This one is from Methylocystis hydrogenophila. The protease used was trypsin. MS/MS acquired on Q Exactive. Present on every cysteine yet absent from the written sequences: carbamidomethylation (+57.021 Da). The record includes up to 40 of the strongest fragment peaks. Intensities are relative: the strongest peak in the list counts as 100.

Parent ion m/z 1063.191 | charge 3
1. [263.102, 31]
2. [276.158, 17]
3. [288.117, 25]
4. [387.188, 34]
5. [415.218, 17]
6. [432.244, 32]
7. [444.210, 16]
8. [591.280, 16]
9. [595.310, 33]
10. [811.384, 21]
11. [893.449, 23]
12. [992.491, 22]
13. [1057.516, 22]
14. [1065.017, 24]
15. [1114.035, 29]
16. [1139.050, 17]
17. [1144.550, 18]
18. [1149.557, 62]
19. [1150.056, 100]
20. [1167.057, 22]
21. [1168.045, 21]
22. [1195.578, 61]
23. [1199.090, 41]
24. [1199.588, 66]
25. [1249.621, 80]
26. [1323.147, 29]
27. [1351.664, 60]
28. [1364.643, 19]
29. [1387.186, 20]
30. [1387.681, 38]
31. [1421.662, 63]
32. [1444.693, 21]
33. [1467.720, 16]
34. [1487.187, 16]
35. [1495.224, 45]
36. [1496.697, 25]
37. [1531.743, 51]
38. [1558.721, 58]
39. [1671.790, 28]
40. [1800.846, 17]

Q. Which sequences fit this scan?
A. VVTDAGFTVANEALQLHGGYGYLSEYGVEK (99%)

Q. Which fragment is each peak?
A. 1150.056: y21^2+ isotope | 1249.621: y23^2+ | 1199.588: y22^2+ isotope | 1421.662: y13 | 1149.557: y21^2+ | 1351.664: y25^2+ | 1558.721: y14 | 1495.224: y28^2+ | 1199.090: y22^2+ | 1387.681: y26^2+ isotope | 387.188: internal VTDA | 595.310: y5 | 432.244: y4 | 1323.147: y24^2+ | 1114.035: y20^2+ | 1671.790: y15 | 288.117: internal TDA | 1057.516: precursor-17^3+ | 992.491: y18^2+ | 811.384: y7 | 1444.693: y27^2+ | 1387.186: y26^2+ | 1364.643: y12 | 1144.550: y10 | 415.218: b4 | 276.158: y2